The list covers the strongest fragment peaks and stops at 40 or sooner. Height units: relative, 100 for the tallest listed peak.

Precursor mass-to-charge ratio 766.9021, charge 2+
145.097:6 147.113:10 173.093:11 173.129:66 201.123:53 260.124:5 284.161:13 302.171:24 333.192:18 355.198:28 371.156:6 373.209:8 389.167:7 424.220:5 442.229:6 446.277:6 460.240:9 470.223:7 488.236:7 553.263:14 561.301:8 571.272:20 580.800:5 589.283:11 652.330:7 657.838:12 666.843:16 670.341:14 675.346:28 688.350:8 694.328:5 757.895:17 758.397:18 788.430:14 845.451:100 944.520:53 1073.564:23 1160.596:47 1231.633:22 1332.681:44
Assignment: TVTASEVGINDLWK (prob. 99%)
Molecular formula: C68H109N17O23 | Precursor mass error: +0.9 ppm | Source protein: Protein FAM234B (FAM234B, A2RU67) | Species: Homo sapiens
Interpreted peaks:
m/z 145.097: int. TA-CO
m/z 147.113: y1
m/z 173.093: int. TA
m/z 173.129: a2
m/z 201.123: b2
m/z 260.124: int. TAS
m/z 284.161: b3-H2O
m/z 302.171: b3
m/z 333.192: y2
m/z 355.198: b4-H2O
m/z 373.209: b4
m/z 389.167: int. TASE
m/z 442.229: b5-H2O
m/z 446.277: y3
m/z 460.240: b5
m/z 561.301: y4
m/z 571.272: b6-H2O
m/z 580.800: y10^2
m/z 589.283: b6
m/z 657.838: y12-H2O^2
m/z 666.843: y12^2
m/z 670.341: b7-H2O
m/z 675.346: y5
m/z 688.350: b7
m/z 757.895: parent-H2O^2
m/z 758.397: parent-H2O^2 iso1
m/z 788.430: y6
m/z 845.451: y7
m/z 944.520: y8
m/z 1073.564: y9
m/z 1160.596: y10
m/z 1231.633: y11
m/z 1332.681: y12

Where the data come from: This one is from Homo sapiens. How were the ions fragmented? By HCD.